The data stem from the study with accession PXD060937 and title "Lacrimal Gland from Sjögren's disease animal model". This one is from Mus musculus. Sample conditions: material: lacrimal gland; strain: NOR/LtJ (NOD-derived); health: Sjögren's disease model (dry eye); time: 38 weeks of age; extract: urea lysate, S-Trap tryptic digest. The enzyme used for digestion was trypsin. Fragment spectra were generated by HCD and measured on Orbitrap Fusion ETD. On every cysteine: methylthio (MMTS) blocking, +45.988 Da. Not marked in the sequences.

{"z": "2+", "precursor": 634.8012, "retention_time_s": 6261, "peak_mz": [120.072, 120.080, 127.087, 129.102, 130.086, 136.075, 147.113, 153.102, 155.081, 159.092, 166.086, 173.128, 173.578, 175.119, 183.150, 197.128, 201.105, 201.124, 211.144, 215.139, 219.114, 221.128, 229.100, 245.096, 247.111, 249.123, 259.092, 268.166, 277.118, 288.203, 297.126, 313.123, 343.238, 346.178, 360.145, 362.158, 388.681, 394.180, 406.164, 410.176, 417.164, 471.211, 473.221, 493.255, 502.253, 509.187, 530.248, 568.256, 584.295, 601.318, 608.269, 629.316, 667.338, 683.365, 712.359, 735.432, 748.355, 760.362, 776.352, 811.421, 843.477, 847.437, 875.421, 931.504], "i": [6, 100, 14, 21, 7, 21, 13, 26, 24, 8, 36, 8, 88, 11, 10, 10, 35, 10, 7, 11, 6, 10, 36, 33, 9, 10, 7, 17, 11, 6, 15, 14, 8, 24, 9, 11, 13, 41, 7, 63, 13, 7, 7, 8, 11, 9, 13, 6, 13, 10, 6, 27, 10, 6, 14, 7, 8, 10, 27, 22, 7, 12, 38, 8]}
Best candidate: GPLCLVM(ox)VPMF - high
Mods: oxidation on M7
Molecular formula: C57H93N11O13S4
Calculated monoisotopic mass: 1267.5837 Da
Precursor mass error: +3.3 ppm
Explained intensity: 43%
Bonds covered: 9 of 10
From protein: Lacrein (Gm1553, Q66VB7)
Taxon: Mus musculus
Neutral mass: 1267.588 Da
Residues whose order the peaks leave open: G1-P2
Fragment annotation:
y1+ +F	166.086
y2+ +M	297.126
y3+ +P	394.180
b2+ +GP	155.081
b3+ +L	268.166
b4+ +C	417.164
b5+ +L	530.248
b6+ +V	629.316
b7+ +M(ox)	776.352
b8+ +V	875.421
b7-CH4SO+	712.359
b8-CH4SO+	811.421
a2+	127.087
a5+	502.253
a6+	601.318
a7+	748.355
int. VM(ox)V	346.178
int. PLC	360.145
int. CLV	362.158
immonium F	120.080